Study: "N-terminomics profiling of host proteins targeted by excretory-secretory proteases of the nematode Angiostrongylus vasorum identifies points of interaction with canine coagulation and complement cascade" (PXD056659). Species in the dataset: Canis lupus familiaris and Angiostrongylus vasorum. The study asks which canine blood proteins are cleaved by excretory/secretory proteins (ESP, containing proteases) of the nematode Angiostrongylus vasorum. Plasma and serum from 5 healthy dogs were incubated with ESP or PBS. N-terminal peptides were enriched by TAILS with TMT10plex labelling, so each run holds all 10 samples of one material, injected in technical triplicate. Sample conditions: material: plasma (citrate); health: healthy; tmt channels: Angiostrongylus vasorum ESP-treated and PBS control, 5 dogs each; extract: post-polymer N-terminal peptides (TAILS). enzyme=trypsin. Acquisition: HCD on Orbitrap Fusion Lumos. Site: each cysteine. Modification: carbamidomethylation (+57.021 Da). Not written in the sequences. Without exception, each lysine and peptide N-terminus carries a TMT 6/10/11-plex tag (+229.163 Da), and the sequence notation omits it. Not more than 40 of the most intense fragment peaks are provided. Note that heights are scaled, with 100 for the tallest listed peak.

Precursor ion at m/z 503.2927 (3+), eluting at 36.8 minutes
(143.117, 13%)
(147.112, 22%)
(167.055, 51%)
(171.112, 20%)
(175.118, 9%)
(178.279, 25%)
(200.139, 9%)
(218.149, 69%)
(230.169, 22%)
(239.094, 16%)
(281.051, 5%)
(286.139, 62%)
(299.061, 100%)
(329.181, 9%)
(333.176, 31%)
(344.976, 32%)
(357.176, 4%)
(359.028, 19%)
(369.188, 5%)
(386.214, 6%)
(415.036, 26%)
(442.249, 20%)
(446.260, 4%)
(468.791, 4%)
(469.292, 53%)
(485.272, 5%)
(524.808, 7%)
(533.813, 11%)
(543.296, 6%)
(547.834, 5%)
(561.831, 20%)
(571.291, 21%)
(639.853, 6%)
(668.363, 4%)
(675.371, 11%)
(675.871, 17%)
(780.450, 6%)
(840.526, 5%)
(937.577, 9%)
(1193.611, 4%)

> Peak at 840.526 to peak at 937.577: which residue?
Delta = 97.051; match: proline (P) (residue mass 97.053).

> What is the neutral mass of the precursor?
By the relation M = (m/z − 1.00728) × 3, M is 1506.856 Da.

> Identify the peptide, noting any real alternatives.
PDEPPKPNR
Estimated confidence: almost certain

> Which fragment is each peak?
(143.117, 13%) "unassigned"
(147.112, 22%) "unassigned"
(167.055, 51%) "unassigned"
(171.112, 20%) "unassigned"
(175.118, 9%) "y1"
(178.279, 25%) "unassigned"
(200.139, 9%) "unassigned"
(218.149, 69%) "unassigned"
(230.169, 22%) "tag ion"
(239.094, 16%) "unassigned"
(281.051, 5%) "unassigned"
(286.139, 62%) "unassigned"
(299.061, 100%) "unassigned"
(329.181, 9%) "unassigned"
(333.176, 31%) "unassigned"
(344.976, 32%) "unassigned"
(357.176, 4%) "unassigned"
(359.028, 19%) "unassigned"
(369.188, 5%) "y3-NH3"
(386.214, 6%) "y3"
(415.036, 26%) "unassigned"
(442.249, 20%) "b2"
(446.260, 4%) "unassigned"
(468.791, 4%) "unassigned"
(469.292, 53%) "y6^2"
(485.272, 5%) "unassigned"
(524.808, 7%) "y7-H2O^2"
(533.813, 11%) "y7^2"
(543.296, 6%) "a3"
(547.834, 5%) "unassigned"
(561.831, 20%) "b6^2"
(571.291, 21%) "b3"
(639.853, 6%) "unassigned"
(668.363, 4%) "unassigned"
(675.371, 11%) "unassigned"
(675.871, 17%) "unassigned"
(780.450, 6%) "unassigned"
(840.526, 5%) "y5"
(937.577, 9%) "y6"
(1193.611, 4%) "unassigned"

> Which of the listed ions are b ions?
b2, b3 and b6.

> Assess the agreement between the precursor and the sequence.
The m/z calculates to 503.2926, so the error is +0.2 ppm.

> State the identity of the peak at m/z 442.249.
The peak at m/z 442.249 is b2: the first 2 residues (PD), charge 1+.

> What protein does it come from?
Fibrinogen gamma chain (FGG, A0A8P0TNR1, Canis lupus), residues 96 to 104.